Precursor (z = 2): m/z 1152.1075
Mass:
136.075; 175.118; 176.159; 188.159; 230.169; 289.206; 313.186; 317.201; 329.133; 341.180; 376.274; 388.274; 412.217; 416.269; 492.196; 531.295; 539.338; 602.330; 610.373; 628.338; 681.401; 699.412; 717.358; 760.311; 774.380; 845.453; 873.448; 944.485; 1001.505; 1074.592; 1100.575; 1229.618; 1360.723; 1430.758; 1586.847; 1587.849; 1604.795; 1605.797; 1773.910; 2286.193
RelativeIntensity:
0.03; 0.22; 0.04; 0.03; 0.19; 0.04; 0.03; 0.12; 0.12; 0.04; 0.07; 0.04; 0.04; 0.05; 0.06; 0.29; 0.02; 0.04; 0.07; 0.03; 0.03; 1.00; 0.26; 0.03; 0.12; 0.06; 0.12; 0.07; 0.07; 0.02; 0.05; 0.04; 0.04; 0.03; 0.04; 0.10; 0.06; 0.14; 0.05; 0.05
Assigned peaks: 699.41 -> y7, 531.30 -> b3, 717.36 -> b5, 175.12 -> y1, 230.17 -> tag ion, 774.38 -> b6, 317.20 -> b1, 873.45 -> b7, 944.49 -> b8, 1001.51 -> b9, 1604.80 -> b14, 845.45 -> a7, 416.27 -> b2, 1100.58 -> b10, 1229.62 -> b11, 1586.85 -> y16, 412.22 -> internal PSGVA, 388.27 -> a2, 289.21 -> a1, 602.33 -> b4, 341.18 -> internal PSGV, 681.40 -> y7-H2O, 1430.76 -> y14, 1074.59 -> y10
Sequences that fit:
- (tmt)-SVDADGVAGVELFDPSGVAIR, firm
PTMs: a TMT 6/10/11-plex tag on the N-terminus; Chemical formula: C98[13C]4H164N25[15N]O34; Calculated mass: 2302.2008 Da; Error: -0.1 ppm; Bond coverage: 13 of 20; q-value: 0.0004; Protein: Tudor domain-containing protein (NEMVEDRAFT_v1g245679, A7SJJ0); Position in protein: 1199-1219; Neutral mass: 2302.200 Da; Order not fixed by the main ion series: L12-D14, P15-I20

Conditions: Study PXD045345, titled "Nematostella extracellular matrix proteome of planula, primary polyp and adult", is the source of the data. Organism(s): Nematostella vectensis. Protein digestion was performed with trypsin. Data acquired on Q Exactive.